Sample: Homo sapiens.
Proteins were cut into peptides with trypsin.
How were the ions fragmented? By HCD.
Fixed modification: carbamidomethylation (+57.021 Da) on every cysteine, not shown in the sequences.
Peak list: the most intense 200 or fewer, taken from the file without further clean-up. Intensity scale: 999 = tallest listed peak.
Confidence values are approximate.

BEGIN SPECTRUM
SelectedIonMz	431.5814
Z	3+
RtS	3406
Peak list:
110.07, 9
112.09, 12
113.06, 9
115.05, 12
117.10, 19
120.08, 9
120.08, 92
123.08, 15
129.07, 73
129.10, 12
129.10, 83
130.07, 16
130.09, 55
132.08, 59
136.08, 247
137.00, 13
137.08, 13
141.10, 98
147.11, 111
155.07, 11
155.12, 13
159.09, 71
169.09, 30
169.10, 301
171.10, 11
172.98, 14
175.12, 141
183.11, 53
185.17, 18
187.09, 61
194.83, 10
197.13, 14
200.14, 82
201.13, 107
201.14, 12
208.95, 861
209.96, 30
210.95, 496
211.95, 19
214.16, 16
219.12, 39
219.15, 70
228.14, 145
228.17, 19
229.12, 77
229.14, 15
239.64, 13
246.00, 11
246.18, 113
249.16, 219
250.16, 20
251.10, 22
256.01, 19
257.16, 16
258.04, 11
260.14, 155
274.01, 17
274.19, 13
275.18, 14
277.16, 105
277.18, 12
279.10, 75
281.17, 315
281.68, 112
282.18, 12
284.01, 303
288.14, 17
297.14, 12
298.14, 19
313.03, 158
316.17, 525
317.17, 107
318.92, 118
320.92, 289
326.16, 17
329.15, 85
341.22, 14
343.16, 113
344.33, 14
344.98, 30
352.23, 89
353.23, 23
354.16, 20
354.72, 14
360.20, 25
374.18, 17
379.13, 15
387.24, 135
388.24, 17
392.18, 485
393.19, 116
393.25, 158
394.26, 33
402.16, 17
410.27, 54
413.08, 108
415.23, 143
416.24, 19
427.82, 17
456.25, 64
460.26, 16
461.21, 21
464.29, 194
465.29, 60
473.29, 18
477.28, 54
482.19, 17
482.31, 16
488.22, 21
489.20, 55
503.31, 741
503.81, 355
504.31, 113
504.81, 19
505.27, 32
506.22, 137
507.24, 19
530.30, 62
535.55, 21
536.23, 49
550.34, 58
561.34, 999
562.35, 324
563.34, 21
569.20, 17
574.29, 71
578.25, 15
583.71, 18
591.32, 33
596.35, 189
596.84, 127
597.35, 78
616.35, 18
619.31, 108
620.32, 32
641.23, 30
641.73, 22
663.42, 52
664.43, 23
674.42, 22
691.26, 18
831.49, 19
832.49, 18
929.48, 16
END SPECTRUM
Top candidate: IYDLNIPAFVK (confident, 99%)
Modifications: none
Matched intensity: 42%
Cleavages seen: 9 of 10
Protein: Cytoplasmic protein NCK2 (NCK2, O43639)
Taxon: Homo sapiens
Observed mass: 1291.722 Da
Residues whose order the peaks leave open: I1-Y2
What each peak is: 147.11 y1 | 246.18 y2 | 393.25 y3 | 197.13 y3^2 | 464.29 y4 | 561.34 y5 | 281.17 y5^2 | 277.16 b2 | 392.18 b3 | 505.27 b4 | 619.31 b5 | 129.10 y1-H2O | 130.09 y1-NH3 | 228.17 y2-H2O | 374.18 b3-H2O | 249.16 a2 | 477.28 a4 | 591.32 a5 | 316.17 internal PAF | 341.22 internal LNI | 343.16 internal DLN | 415.23 internal PAFV | 456.25 internal DLNI | 506.22 internal YDLN | 120.08 immonium F | 136.08 immonium Y | 137.08 immonium Y M+1 | 250.16 a2 M+1 | 281.68 y5^2 M+1 | 282.18 y5^2 M+2 | 317.17 internal PAF M+1 | 393.19 b3 M+1 | 394.26 y3 M+1 | 416.24 internal PAFV M+1 | 465.29 y4 M+1 | 562.35 y5 M+1 | 620.32 b5 M+1